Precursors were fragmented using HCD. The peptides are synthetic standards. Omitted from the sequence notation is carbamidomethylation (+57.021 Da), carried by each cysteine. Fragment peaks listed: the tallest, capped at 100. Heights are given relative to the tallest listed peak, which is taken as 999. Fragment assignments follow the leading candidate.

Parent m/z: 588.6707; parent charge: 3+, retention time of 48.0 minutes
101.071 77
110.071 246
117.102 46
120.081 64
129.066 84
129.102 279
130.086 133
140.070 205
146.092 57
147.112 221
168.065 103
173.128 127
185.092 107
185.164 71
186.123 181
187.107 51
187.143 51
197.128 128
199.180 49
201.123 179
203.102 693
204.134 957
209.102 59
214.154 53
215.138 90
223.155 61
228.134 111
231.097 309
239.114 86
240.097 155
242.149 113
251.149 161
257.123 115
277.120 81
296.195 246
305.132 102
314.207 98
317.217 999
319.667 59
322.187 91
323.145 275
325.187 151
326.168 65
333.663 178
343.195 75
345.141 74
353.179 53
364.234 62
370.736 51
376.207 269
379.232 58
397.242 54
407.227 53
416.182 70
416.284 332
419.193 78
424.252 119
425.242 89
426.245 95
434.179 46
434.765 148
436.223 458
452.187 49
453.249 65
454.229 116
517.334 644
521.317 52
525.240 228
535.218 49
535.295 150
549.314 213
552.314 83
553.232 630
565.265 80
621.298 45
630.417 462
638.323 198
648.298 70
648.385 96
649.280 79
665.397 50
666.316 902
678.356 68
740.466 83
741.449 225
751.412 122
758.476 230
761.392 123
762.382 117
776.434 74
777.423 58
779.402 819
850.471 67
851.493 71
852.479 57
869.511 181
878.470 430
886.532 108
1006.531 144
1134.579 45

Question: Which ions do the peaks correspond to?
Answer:
y1 +K: 147.11
y2 +G: 204.13
y3 +L: 317.22
y4 +V: 416.28
y5 +T: 517.33
y6 +L: 630.42
y7 +Q: 758.48
y8 +Q: 886.53
b2 +TE: 231.10
b3 +N: 345.14
b5 +AH: 553.23
b5^2: 277.12
b6 +L: 666.32
b6^2: 333.66
b7 +L: 779.40
b8 +V: 878.47
b9 +Q: 1006.53
b10 +Q: 1134.58
y1-H2O: 129.10
y1-NH3: 130.09
y2-H2O: 186.12
y2-NH3: 187.11
y7-H2O: 740.47
y7-NH3: 741.45
y7-H2O^2: 370.74
y8-NH3: 869.51
y8-H2O^2: 434.77
b7-H2O: 761.39
b7-NH3: 762.38
a2: 203.10
a5: 525.24
a6: 638.32
a7: 751.41
a8: 850.47
internal-TV-CO: 173.13
internal-LT-CO: 187.14
internal-LT-H2O: 197.13
internal-TV: 201.12
internal-AH: 209.10
internal-QL-CO: 214.15
internal-LT: 215.14
internal-HL-CO: 223.16
internal-VQ: 228.13
internal-QL: 242.15
internal-HL: 251.15
internal-QQ: 257.12
internal-LTV-H2O: 296.20
internal-LTV: 314.21
internal-AHL: 322.19
internal-NAH: 323.15
internal-QLT-H2O: 325.19
internal-QLT: 343.20
internal-HLL: 364.23
internal-ENAH: 452.19
immonium Q: 101.07
immonium H: 110.07

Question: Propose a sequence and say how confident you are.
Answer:
1. TENAHLLVQQLTVLGK [99%]